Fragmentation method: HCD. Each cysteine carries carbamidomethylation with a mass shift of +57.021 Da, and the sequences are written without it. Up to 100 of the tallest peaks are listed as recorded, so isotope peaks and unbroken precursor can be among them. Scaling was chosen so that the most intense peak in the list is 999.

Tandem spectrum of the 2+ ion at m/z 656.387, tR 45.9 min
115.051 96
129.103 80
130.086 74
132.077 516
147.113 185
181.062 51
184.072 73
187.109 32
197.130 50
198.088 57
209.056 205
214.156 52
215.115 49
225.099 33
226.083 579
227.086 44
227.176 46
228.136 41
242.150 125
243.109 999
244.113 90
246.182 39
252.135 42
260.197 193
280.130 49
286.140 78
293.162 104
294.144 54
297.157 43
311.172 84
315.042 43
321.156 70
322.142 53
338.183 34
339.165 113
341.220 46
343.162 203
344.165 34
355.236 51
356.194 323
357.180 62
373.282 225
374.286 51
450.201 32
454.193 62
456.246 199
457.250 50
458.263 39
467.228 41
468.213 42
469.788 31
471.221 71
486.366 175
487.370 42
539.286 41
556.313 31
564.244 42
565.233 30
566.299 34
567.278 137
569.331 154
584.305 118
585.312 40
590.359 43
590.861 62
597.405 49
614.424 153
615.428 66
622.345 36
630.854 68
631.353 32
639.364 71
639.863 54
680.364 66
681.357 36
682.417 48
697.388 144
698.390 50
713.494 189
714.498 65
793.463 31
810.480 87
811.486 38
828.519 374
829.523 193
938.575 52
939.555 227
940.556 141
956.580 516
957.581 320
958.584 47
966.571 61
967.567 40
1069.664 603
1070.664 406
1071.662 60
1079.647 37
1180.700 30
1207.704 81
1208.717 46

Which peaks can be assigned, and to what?
147.113 y1, 260.197 y2, 373.282 y3, 486.366 y4, 614.424 y5, 713.494 y6, 828.519 y7, 956.580 y8, 1069.664 y9, 243.109 b2, 356.194 b3, 129.103 y1-H2O, 130.086 y1-NH3, 938.575 y8-H2O, 939.555 y8-NH3, 469.788 y8-H2O++, 1180.700 y10-NH3, 590.359 y10-H2O++, 225.099 b2-H2O, 226.083 b2-NH3, 338.183 b3-H2O, 339.165 b3-NH3, 467.228 b4-NH3, 215.115 a2, 214.156 int QL-CO, 227.176 int IL, 228.136 int VQ, 242.150 int QL, 341.220 int VQI, 343.162 int QDV, 355.236 int QIL, 357.180 int LQD, 456.246 int LQDV, 471.221 int QDVQ, 227.086 b2-NH3 13C, 244.113 b2 13C, 344.165 int QDV 13C, 374.286 y3 13C, 457.250 int LQDV 13C, 487.370 y4 13C, 590.861 y10-H2O++ 13C, 615.428 y5 13C, 714.498 y6 13C, 829.523 y7 13C, 940.556 y8-NH3 13C, 957.581 y8 13C, 958.584 y8 13C2, 1070.664 y9 13C, 1071.662 y9 13C2

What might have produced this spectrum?
NQLQDVQILLK (almost certain)

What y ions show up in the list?
y1, y2, y3, y4, y5, y6, y7, y8 and y9.

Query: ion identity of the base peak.
The ion b2 gives the peak at m/z 243.109; it corresponds to the first 2 residues (NQ), charge 1+.